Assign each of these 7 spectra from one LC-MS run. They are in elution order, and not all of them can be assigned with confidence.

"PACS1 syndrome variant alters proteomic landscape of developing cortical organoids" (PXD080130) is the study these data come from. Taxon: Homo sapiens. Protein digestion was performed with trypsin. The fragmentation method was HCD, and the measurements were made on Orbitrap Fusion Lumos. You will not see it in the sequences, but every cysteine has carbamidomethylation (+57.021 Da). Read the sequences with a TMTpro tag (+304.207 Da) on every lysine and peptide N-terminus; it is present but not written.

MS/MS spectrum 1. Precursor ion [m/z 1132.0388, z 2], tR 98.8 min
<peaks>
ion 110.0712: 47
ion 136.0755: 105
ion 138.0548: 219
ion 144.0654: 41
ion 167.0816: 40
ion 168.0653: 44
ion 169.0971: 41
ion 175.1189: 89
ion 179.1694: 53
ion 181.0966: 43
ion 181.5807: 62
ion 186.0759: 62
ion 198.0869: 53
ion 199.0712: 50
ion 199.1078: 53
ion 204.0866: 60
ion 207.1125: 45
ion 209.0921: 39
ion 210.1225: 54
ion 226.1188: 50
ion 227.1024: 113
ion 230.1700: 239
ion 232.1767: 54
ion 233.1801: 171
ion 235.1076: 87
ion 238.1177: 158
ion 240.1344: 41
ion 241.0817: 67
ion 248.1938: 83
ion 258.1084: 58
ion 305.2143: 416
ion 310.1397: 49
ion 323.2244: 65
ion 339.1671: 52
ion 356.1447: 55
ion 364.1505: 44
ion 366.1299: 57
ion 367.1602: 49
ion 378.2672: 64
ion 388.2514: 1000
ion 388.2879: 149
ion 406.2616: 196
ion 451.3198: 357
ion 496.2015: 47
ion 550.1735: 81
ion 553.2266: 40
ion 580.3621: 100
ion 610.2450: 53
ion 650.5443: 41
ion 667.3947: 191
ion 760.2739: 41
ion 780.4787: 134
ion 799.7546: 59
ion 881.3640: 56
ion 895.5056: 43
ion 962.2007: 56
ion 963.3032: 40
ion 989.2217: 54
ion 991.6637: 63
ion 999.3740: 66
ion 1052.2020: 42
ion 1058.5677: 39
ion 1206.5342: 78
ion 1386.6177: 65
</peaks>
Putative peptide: TPEEGGYS[+79.9663]YDISEK
Estimated confidence: speculative
Alternatives: TPEEGGY[+79.9663]SYDISEK [speculative]; T[+79.9663]PEEGGYSYDISEK [speculative]
The doubt is over which residue is modified.
Fragment ions, assuming the first: [(136.0755, "immonium Y"), (305.2143, "intact tag"), (378.2672, "a1"), (406.2616, "b1"), (451.3198, "y1"), (580.3621, "y2"), (667.3947, "y3"), (780.4787, "y4"), (895.5056, "y5"), (1058.5677, "y6")]

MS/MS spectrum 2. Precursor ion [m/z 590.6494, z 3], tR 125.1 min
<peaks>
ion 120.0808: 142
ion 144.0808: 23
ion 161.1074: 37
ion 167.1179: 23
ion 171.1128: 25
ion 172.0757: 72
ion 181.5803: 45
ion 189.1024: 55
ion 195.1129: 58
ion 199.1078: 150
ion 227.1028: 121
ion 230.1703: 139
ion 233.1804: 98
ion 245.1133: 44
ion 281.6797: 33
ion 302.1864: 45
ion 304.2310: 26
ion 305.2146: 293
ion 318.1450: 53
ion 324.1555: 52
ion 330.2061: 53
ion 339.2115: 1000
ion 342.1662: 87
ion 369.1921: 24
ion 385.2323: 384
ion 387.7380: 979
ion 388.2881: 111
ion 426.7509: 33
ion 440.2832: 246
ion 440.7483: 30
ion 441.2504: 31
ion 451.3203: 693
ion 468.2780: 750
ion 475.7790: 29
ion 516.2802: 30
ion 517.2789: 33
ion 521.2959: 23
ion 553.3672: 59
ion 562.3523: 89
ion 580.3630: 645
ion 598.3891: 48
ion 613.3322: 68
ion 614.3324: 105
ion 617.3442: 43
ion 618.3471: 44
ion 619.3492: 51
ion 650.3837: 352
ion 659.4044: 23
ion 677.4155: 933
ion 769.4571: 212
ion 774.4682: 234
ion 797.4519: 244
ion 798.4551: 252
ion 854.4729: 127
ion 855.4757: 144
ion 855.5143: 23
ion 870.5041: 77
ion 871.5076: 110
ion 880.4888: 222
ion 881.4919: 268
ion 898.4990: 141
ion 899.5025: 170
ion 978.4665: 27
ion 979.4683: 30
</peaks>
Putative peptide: YLS[+79.9663]FTPPEK
Estimated confidence: firm
Monoisotopic mass: 1768.9298 Da; Share of listed intensity explained: 71%
Fragment ions: [(120.0808, "immonium F"), (167.1179, "internal PP-CO"), (171.1128, "internal TP-CO"), (195.1129, "internal PP"), (199.1078, "internal TP"), (227.1028, "internal PE"), (281.6797, "y2-H2O++"), (305.2146, "intact tag"), (324.1555, "internal PPE"), (330.2061, "y3-H2O++"), (339.2115, "y3++"), (387.7380, "y4++"), (440.2832, "a1"), (451.3203, "y1"), (468.2780, "b1"), (553.3672, "a2"), (562.3523, "y2-H2O"), (580.3630, "y2"), (650.3837, "b3-H3PO4"), (659.4044, "y3-H2O"), (677.4155, "y3"), (774.4682, "y4"), (797.4519, "b4-H3PO4"), (798.4551, "b4-H3PO4 iso1"), (898.4990, "b5-H3PO4"), (978.4665, "b5-H2O"), (979.4683, "b5-H2O iso1")]

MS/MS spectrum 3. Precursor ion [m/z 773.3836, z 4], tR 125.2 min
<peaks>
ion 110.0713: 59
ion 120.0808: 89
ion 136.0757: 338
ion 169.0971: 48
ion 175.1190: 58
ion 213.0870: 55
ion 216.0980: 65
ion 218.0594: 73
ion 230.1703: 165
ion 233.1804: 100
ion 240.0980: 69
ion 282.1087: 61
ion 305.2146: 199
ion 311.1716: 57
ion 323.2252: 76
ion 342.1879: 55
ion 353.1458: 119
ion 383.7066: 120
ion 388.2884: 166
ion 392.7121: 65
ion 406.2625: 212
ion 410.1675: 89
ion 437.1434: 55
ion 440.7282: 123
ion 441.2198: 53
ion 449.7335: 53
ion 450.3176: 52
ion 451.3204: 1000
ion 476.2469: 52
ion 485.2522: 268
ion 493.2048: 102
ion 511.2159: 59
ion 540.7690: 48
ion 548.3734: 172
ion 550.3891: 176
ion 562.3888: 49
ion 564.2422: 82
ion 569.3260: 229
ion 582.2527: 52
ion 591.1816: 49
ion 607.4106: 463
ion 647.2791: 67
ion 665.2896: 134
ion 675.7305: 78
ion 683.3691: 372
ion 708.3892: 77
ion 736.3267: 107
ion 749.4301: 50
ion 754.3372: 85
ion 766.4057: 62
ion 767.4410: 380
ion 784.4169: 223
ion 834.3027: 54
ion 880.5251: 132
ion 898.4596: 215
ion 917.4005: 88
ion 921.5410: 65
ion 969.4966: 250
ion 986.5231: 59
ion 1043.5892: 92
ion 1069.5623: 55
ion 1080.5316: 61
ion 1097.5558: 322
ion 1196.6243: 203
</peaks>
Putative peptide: TYNTNAQVPDS[+79.9663]AGTATAYLCGVK
Estimated confidence: tentative
Alternatives: TYNTNAQVPDSAGT[+79.9663]ATAYLCGVK [speculative]; TYNTNAQVPDSAGTAT[+79.9663]AYLCGVK [speculative]
The doubt is over which residue is modified.
Fragment ions, assuming the first: [(136.0757, "immonium Y"), (213.0870, "internal PD"), (216.0980, "internal NT"), (218.0594, "internal CG"), (305.2146, "intact tag"), (406.2625, "b1"), (451.3204, "y1"), (493.2048, "internal YNTN"), (550.3891, "y2"), (569.3260, "b2"), (607.4106, "y3"), (683.3691, "b3"), (749.4301, "y4-H2O"), (766.4057, "b4-H2O"), (767.4410, "y4"), (784.4169, "b4"), (880.5251, "y5"), (898.4596, "b5"), (969.4966, "b6"), (1043.5892, "y6"), (1069.5623, "a7"), (1080.5316, "b7-NH3"), (1097.5558, "b7"), (1196.6243, "b8")]

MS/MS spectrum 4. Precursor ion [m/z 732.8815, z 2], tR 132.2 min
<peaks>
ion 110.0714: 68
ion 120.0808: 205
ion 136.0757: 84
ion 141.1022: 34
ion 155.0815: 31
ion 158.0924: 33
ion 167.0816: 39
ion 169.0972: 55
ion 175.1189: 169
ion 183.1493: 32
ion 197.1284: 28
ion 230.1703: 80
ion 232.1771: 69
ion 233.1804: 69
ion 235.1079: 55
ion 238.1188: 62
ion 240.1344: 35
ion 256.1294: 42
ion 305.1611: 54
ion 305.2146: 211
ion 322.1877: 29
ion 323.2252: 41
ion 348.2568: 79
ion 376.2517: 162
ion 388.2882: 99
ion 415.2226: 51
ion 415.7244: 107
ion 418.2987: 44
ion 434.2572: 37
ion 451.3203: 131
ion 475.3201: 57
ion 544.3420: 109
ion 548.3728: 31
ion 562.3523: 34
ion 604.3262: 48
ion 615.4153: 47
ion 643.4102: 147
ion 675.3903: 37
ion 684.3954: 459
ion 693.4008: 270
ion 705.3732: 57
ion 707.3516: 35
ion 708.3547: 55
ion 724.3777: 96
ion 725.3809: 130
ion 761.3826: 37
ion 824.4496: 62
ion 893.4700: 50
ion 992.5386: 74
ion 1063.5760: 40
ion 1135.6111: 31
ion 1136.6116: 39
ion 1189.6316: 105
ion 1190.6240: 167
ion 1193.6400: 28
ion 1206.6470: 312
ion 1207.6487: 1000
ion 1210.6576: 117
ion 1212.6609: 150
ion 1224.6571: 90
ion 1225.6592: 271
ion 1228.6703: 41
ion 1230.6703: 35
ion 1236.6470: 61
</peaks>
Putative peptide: AVS[+79.9663]VPASFFR
Estimated confidence: firm
Monoisotopic mass: 1463.7499 Da; Share of listed intensity explained: 21%
Fragment ions: [(120.0808, "immonium F"), (158.0924, "y1-NH3"), (175.1189, "y1"), (305.1611, "y2-NH3"), (305.2146, "intact tag"), (322.1877, "y2"), (348.2568, "a1"), (376.2517, "b1"), (475.3201, "b2"), (544.3420, "b3-H3PO4"), (643.4102, "b4-H3PO4"), (707.3516, "y6-NH3"), (724.3777, "y6")]

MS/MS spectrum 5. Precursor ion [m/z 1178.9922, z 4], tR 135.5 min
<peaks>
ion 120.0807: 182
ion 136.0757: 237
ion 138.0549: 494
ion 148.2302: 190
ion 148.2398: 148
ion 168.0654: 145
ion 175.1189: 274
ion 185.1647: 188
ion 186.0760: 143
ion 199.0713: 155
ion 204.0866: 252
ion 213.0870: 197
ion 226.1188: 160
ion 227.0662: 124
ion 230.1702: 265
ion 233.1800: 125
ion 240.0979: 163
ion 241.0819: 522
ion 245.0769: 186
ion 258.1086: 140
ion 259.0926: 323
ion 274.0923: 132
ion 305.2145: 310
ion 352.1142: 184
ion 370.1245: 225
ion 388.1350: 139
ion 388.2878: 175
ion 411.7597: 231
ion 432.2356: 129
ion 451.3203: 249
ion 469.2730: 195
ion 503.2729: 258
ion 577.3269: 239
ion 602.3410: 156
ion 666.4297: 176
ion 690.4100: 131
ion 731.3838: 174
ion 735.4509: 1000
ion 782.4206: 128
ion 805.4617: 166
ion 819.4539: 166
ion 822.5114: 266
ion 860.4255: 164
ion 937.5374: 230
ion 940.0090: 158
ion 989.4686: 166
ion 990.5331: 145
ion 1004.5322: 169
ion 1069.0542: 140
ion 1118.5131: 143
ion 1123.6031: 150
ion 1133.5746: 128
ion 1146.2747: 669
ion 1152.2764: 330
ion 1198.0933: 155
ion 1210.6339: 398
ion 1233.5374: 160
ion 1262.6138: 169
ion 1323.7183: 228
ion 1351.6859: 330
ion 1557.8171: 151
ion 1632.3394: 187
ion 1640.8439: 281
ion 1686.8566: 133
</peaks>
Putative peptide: RLPVPRPSFDAS[+79.9663]AS[+79.9663]EEEEEEEEEEDEDEEEEVAAWR
Estimated confidence: tentative
Alternatives: RLPVPRPS[+79.9663]FDASAS[+79.9663]EEEEEEEEEEDEDEEEEVAAWR [speculative]; RLPVPRPS[+79.9663]FDAS[+79.9663]ASEEEEEEEEEEDEDEEEEVAAWR [speculative]
The doubt is over which residue is modified.
Fragment ions, assuming the first: [(120.0807, "immonium F"), (175.1189, "y1"), (305.2145, "intact tag"), (432.2356, "y3"), (503.2729, "y4"), (602.3410, "y5"), (731.3838, "y6"), (805.4617, "b12-H3PO4++"), (860.4255, "y7"), (989.4686, "y8"), (1118.5131, "y9"), (1233.5374, "y10")]

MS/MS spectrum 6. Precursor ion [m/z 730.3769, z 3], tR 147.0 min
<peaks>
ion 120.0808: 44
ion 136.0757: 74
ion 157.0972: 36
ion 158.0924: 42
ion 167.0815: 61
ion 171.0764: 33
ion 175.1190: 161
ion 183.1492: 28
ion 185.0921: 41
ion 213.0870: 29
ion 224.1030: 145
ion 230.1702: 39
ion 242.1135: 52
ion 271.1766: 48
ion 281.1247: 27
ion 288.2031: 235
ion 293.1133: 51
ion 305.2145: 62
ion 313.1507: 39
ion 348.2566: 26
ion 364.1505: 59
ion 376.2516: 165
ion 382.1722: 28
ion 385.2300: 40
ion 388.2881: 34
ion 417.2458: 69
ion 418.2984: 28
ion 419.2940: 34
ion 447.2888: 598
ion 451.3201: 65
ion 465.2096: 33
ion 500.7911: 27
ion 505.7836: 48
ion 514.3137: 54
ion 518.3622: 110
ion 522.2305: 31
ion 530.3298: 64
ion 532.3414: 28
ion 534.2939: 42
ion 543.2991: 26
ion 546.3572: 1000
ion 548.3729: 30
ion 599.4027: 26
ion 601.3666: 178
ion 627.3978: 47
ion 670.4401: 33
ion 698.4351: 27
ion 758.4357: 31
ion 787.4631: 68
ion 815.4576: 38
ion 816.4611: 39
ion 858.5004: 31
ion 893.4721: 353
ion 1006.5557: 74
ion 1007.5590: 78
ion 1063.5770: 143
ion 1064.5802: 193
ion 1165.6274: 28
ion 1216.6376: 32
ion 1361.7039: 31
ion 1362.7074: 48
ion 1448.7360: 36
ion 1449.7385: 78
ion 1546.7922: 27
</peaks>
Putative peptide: AAVPSGAS[+79.9663]TGIYEALELR
Estimated confidence: fair
Alternatives: AAVPSGAST[+79.9663]GIYEALELR [speculative]
The doubt is over which residue is modified.
Fragment ions, assuming the first: [(136.0757, "immonium Y"), (157.0972, "internal PS-CO"), (158.0924, "y1-NH3"), (167.0815, "internal PS-H2O"), (175.1190, "y1"), (185.0921, "internal PS"), (224.1030, "internal PSG-H2O"), (242.1135, "internal PSG"), (271.1766, "y2-NH3"), (288.2031, "y2"), (293.1133, "internal YE"), (305.2145, "intact tag"), (313.1507, "internal PSGA"), (348.2566, "a1"), (364.1505, "internal YEA"), (376.2516, "b1"), (417.2458, "y3"), (419.2940, "a2"), (447.2888, "b2"), (518.3622, "a3"), (530.3298, "y4"), (546.3572, "b3"), (601.3666, "y5"), (787.4631, "b6"), (858.5004, "b7"), (893.4721, "y7"), (1006.5557, "y8"), (1007.5590, "y8 iso1"), (1063.5770, "y9"), (1361.7039, "y13-H3PO4"), (1362.7074, "y13-H3PO4 iso1"), (1448.7360, "y14-H3PO4")]

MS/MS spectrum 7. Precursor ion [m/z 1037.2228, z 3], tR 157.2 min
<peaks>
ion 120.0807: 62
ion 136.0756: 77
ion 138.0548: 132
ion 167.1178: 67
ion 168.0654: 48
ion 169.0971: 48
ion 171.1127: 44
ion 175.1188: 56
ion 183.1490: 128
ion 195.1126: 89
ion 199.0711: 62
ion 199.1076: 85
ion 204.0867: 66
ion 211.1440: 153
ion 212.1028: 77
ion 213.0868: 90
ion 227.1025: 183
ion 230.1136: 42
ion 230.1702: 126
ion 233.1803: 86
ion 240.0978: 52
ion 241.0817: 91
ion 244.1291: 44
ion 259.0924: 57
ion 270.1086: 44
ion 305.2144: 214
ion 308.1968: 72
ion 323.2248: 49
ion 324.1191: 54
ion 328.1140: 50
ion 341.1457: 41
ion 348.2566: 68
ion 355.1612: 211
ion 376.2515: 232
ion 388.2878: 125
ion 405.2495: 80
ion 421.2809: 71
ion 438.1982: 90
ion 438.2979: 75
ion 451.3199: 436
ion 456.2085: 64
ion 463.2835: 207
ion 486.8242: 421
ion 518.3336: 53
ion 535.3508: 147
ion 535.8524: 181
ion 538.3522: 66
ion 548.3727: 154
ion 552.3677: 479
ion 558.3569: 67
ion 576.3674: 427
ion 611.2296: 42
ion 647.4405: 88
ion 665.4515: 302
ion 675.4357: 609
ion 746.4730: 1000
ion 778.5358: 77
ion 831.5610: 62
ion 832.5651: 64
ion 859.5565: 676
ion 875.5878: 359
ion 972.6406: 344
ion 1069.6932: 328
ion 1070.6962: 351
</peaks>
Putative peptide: ASLVALPEQTASEEET[+79.9663]PPPLLTK
Estimated confidence: tentative
Alternatives: ASLVALPEQT[+79.9663]ASEEETPPPLLTK [speculative]; ASLVALPEQTAS[+79.9663]EEETPPPLLTK [speculative]
The doubt is over which residue is modified.
Fragment ions, assuming the first: [(167.1178, "internal PP-CO"), (171.1127, "internal VA"), (183.1490, "internal LP-CO"), (195.1126, "internal PP"), (199.1076, "internal PE-CO"), (211.1440, "internal LP"), (212.1028, "internal QT-H2O"), (227.1025, "internal PE"), (230.1136, "internal QT"), (241.0817, "internal EE-H2O"), (259.0924, "internal EE"), (305.2144, "intact tag"), (308.1968, "internal PPL"), (348.2566, "a1"), (355.1612, "internal PEQ"), (376.2515, "b1"), (405.2495, "internal PPPL"), (421.2809, "internal PPLL"), (438.2979, "y5++"), (451.3199, "y1"), (456.2085, "internal PEQT"), (463.2835, "b2"), (486.8242, "y6++"), (518.3336, "internal PPPLL"), (535.3508, "y7++"), (535.8524, "y7++ iso1"), (548.3727, "a3"), (552.3677, "y2"), (558.3569, "b3-H2O"), (576.3674, "b3"), (647.4405, "y3-H2O"), (665.4515, "y3"), (675.4357, "b4"), (746.4730, "b5"), (778.5358, "y4"), (831.5610, "a6"), (832.5651, "a6 iso1"), (859.5565, "b6"), (875.5878, "y5"), (972.6406, "y6"), (1069.6932, "y7"), (1070.6962, "y7 iso1")]